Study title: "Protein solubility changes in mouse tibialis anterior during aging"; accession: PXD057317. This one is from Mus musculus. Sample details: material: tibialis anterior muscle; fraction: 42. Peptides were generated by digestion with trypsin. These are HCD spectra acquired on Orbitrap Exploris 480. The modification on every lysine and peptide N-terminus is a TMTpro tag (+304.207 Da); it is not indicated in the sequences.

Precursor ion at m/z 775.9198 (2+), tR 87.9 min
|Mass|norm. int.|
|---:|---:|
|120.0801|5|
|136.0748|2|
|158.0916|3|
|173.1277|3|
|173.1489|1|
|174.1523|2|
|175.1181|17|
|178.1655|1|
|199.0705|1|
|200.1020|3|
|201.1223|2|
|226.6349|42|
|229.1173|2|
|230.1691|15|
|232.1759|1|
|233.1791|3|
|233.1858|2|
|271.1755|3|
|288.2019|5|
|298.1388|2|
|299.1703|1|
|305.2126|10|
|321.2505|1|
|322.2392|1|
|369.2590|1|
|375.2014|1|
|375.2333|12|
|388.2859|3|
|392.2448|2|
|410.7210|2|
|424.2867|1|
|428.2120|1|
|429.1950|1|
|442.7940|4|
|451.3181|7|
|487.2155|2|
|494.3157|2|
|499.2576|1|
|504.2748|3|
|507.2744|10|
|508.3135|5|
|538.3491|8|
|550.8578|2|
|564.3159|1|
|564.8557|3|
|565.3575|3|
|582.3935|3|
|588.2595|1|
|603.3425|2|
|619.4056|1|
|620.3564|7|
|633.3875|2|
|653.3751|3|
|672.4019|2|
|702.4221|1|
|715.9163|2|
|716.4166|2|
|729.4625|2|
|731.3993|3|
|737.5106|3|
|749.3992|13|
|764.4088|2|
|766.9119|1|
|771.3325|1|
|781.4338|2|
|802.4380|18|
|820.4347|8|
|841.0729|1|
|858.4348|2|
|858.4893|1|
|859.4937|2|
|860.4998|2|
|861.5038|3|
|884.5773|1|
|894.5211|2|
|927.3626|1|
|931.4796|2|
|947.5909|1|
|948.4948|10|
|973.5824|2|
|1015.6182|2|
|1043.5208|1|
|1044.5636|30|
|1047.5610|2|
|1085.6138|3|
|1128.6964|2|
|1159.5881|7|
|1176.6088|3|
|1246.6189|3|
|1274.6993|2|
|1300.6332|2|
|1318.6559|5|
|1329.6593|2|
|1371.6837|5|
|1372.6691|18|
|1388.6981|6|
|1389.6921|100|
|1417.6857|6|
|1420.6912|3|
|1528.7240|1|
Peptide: SDLEAQVESLR
Certainty: 99%
Close rivals: none
Modifications: only the fixed ones; Calculated mass: 1549.8272 Da; Precursor mass error: -1.4 ppm; Backbone bonds with an ion: 10 of 10; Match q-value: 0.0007; Precursor neutral mass: 1549.825 Da; Residues whose order the peaks leave open: none
Peak identities: 158.0916 [y1-NH3], 175.1181 [y1], 271.1755 [y2-NH3], 288.2019 [y2], 299.1703 [internal AQV], 305.2126 [cleaved tag], 375.2333 [y3], 392.2448 [b1], 428.2120 [internal EAQV], 429.1950 [internal DLEA], 504.2748 [y4], 507.2744 [b2], 603.3425 [y5], 620.3564 [b3], 731.3993 [y6], 749.3992 [b4], 766.9119 [precursor-H2O++], 802.4380 [y7], 820.4347 [b5], 931.4796 [y8], 948.4948 [b6], 1044.5636 [y9], 1047.5610 [b7], 1159.5881 [y10], 1176.6088 [b8]